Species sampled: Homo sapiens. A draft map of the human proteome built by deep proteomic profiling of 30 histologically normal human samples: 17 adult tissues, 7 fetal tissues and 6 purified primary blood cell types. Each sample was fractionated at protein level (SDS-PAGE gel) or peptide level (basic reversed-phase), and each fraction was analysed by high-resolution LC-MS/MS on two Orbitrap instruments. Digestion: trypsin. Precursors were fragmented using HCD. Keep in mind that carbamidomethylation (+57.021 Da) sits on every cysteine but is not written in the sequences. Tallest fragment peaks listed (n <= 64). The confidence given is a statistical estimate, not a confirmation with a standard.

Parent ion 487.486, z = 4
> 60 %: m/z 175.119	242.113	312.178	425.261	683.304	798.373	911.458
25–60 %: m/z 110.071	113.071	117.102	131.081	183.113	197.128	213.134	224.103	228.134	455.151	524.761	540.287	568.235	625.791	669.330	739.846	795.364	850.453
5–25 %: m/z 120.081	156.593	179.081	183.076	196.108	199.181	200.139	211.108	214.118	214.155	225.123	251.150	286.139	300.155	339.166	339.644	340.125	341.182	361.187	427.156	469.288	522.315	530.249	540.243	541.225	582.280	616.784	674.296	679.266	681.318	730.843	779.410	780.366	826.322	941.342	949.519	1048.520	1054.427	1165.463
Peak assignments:
y6	798.37
b2	242.11
y2	312.18
y1	175.12
y7	911.46
y11^2	683.30
y3	425.26
y8^2	524.76
H immonium	110.07
y12^2	739.85
y5	669.33
y13-NH3^2	795.36
y3^2	213.13
b2-H2O	224.10
y10^2	625.79
y4	540.29
int QV	228.13
int DSDH	455.15
y2^2	156.59
a2	214.12
int HL	251.15
b3	341.18
int SDH	340.13
y11-H2O^2	674.30
y8	1048.52
int QV-CO	200.14
y12-H2O^2	730.84
y9^2	582.28
y6-H2O	780.37
y10-H2O^2	616.78
Best match: (+42.01)-AQVQLDSDHLEEDIHR (firm, 99%)
Elemental formula: C81H127N25O31
Theoretical neutral mass: 1945.9130 Da
Protein: Neurofilament medium polypeptide (NEFM, P07197)
Location: 169-184
Precursor neutral mass: 1945.915 Da
Order not fixed by the main ion series: A1-Q2